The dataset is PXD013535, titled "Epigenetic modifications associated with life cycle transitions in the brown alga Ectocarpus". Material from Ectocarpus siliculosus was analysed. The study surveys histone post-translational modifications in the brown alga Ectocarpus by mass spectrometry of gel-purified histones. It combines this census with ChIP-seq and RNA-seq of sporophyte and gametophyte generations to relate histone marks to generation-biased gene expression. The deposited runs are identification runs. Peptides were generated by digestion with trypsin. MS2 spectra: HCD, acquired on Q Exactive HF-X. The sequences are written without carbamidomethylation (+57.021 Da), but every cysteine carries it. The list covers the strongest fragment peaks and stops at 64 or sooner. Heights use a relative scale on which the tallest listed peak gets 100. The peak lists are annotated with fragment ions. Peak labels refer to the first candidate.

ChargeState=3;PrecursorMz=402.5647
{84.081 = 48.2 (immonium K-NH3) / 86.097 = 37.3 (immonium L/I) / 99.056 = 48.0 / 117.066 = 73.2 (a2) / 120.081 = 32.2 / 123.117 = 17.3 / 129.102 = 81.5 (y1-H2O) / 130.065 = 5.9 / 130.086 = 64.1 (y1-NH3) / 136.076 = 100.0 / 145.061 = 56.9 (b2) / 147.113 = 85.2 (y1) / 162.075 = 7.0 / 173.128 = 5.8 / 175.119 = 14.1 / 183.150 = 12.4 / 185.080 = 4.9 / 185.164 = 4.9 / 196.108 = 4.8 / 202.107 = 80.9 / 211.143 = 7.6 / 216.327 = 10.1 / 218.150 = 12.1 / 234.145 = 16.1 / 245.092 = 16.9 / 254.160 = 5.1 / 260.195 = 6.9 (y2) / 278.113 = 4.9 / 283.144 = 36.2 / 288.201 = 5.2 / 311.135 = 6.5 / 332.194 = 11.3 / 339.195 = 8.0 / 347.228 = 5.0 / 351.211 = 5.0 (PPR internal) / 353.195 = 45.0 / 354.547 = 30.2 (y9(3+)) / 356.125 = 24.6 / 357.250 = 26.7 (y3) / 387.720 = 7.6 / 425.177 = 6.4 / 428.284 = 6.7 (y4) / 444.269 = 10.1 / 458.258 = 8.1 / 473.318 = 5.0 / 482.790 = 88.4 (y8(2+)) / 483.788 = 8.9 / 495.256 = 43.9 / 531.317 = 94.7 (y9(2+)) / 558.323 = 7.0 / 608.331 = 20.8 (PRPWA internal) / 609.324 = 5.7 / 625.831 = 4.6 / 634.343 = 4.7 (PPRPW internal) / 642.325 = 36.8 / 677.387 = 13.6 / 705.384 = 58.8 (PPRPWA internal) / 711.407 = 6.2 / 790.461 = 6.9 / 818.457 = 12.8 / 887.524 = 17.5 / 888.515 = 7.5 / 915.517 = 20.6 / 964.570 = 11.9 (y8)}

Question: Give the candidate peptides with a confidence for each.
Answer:
#1 GSPPRPWAPIK (99%)